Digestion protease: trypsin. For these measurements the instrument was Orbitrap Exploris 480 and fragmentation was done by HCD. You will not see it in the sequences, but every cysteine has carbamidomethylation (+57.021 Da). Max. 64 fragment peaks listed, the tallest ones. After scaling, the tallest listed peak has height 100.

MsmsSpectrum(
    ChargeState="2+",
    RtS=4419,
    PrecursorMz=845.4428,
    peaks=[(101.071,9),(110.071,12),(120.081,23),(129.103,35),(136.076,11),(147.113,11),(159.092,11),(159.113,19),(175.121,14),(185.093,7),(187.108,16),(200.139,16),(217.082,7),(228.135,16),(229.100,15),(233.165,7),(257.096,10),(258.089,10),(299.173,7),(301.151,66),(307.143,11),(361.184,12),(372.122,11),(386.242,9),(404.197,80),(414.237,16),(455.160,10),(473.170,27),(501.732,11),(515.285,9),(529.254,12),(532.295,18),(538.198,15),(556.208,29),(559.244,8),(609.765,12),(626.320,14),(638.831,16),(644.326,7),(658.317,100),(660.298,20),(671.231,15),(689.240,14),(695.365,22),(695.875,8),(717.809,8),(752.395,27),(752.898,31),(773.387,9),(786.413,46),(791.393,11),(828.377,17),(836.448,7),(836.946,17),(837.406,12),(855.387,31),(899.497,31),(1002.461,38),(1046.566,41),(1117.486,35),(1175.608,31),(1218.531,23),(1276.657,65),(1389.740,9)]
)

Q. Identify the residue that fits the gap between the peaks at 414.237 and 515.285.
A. Gap of 101.048 observed, consistent with residue mass 101.048 for threonine (T).

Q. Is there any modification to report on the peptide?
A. Negative.

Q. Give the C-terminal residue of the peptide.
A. It is arginine (R).

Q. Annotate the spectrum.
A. y1 175.121 | y3 361.184 | y6 658.317 | y7 786.413 | y8 899.497 | y9 1046.566 | y10 1175.608 | y11 1276.657 | y11^2 638.831 | y12 1389.740 | y13^2 752.395 | b2 187.108 | b3 301.151 | b4 414.237 | b5 515.285 | b6 644.326 | b7 791.393 | b6-H2O 626.320 | b7-H2O 773.387 | a2 159.113 | a4 386.242 | p-H2O^2 836.448 | int NI-CO 200.139 | int NI 228.135 | F immonium 120.081 | y13^2 13C 752.898

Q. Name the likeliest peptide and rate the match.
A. SVNITEFLKPAEGER
Estimated confidence: confident, 99%

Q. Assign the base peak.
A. m/z 658.317 represents y6, namely the last 6 residues (PAEGER), charge 1+.

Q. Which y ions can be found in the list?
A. y1, y3, y6, y7, y8, y9, y10, y11, y12 and y13.